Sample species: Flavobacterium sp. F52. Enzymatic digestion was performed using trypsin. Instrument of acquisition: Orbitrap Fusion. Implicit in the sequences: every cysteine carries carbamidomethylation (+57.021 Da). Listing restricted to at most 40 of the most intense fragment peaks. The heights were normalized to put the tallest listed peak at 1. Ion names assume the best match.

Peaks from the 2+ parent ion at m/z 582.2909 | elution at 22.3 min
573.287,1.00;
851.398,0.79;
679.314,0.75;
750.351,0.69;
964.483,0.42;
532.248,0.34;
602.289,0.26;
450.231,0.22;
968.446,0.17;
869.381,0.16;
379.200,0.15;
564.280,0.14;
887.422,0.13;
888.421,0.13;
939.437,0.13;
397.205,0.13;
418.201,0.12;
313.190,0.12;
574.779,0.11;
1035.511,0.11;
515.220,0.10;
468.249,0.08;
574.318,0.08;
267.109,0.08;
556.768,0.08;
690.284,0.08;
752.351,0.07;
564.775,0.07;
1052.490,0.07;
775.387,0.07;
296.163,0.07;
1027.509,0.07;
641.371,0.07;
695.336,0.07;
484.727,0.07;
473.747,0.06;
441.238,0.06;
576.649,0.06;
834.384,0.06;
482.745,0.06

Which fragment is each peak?
- y4, 418.201
- y5 +N, 532.248
- y6 +F, 679.314
- y7 +A, 750.351
- y8 +T, 851.398
- y9 +L, 964.483
- y9++, 482.745
- y10 +A, 1035.511
- y5-NH3, 515.220
- b3-NH3, 296.163
- b4-NH3, 397.205
- b5-NH3, 468.249
- prec-H2O++, 573.287

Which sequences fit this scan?
QALTAFNAGDR
Certainty: firm, 99%

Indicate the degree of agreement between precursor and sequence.
From the calculated m/z, 582.2938, an error of -5.0 ppm follows.

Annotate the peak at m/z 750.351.
m/z 750.351 is identified as y7, representing the last 7 residues (AFNAGDR), charge 1+.

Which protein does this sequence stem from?
G-D-S-L family lipolytic protein (SAMN02927916_1063, A0ABY0LCL9, Flavobacterium anhuiense), residues 303 to 313.